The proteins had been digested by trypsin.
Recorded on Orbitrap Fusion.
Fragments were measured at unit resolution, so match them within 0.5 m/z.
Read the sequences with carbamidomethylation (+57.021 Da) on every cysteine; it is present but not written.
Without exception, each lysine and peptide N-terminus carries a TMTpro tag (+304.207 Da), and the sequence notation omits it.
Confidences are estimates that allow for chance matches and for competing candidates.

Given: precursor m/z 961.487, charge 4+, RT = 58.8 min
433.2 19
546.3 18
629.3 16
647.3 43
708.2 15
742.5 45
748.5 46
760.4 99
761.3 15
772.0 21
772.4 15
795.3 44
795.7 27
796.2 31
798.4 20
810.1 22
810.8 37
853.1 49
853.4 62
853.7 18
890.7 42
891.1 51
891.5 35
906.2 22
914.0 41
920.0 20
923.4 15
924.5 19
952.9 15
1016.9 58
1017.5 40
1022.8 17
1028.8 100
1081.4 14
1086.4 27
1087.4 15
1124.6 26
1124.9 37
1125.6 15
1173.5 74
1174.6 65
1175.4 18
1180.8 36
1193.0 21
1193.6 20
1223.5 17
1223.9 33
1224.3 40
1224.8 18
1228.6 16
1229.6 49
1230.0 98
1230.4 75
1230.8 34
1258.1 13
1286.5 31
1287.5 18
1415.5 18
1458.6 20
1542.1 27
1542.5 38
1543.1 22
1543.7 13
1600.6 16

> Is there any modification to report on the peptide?
No, none.

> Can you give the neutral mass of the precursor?
The value is 3841.919 Da, the product of (m/z − 1.00728) and 4.

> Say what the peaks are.
y6 (708.2) | y7 (795.3) | y8 (923.4) | y9 (1086.4) | y10 (1173.5) | y11 (1286.5) | y12 (1415.5) | y14 (1600.6) | y15++ (1017.5) | y16++ (1081.4) | y17++ (1124.9) | y18++ (1193.0) | y19++ (1258.1) | y21+++ (924.5) | y24++ (1542.5) | y24+++ (1028.8) | b2 (546.3) | b3 (647.3) | b4 (760.4) | b10 (1458.6) | b11++ (798.4) | b14+++ (748.5) | b15+++ (772.4) | b17+++ (853.4) | b18+++ (891.1) | b19+++ (920.0) | b26+++ (1180.8) | b27+++ (1223.9) | b3-H2O (629.3) | y3 or b1 (433.2) | b13++ or y8-NH3 (906.2) | b4 isotope (761.3) | y9 isotope (1087.4) | y10 isotope (1174.6) | y11 isotope (1287.5)

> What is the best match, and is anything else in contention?
QITIPSQEQEHSQKANEISYQSSSTEER
Match confidence: 99%
Other possibilities: none

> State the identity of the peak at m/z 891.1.
The ion b18+++ accounts for m/z 891.1: the first 18 residues (QITIPSQEQEHSQKANEI), charge 3+.

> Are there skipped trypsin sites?
missed=1; after K14.

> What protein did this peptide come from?
Semenogelin II (A0A5F8AN13), residues 323 to 350.